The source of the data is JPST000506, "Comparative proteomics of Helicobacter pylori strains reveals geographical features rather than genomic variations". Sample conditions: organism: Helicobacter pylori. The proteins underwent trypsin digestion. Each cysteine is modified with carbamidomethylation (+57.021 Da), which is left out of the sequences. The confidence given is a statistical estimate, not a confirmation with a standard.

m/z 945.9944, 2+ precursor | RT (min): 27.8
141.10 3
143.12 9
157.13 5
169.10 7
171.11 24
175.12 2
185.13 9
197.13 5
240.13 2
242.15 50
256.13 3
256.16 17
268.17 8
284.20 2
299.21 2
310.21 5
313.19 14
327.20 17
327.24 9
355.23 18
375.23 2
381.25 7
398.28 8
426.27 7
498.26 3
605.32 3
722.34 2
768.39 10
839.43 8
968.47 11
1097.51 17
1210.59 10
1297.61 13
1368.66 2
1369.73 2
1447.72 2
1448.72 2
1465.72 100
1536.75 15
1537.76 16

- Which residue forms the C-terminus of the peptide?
  That is arginine (R).

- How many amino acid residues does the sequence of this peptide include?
  Number of residues: 18.

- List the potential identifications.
  AVALAPASLEEAYTETVR
Assignment confidence: 0.99
Other candidates: none found

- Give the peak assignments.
  internal AP-CO = 141.10, a(2)+ = 143.12, internal AL-CO = 157.13, internal AP = 169.10, b(2)+ = 171.11, y(1)+ = 175.12, internal AL = 185.13, internal APA = 240.13, b(3)+ = 242.15, internal PAS = 256.13, internal ALA = 256.16, internal VAL = 284.20, a(4)+ = 327.24, b(4)+ = 355.23, y(3)+ = 375.23, a(5)+ = 398.28, b(5)+ = 426.27, internal PASLE = 498.26, y(5)+ = 605.32, y(6)+ = 768.39, y(7)+ = 839.43, y(8)+ = 968.47, y(9)+ = 1097.51, y(10)+ = 1210.59, y(11)+ = 1297.61, y(12)+ = 1368.66, y(13)-H2O+ = 1447.72, y(13)-H2O+ 13C = 1448.72, y(13)+ = 1465.72, y(14)+ = 1536.75, y(14)+ 13C = 1537.76

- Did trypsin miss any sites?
  None present.

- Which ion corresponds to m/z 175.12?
  m/z: 175.12 | Ion: y(1)+ | Description: the last residue (R), charge 1+

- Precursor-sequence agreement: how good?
  m/z calculated: 945.9940. Resulting error: +0.4 ppm.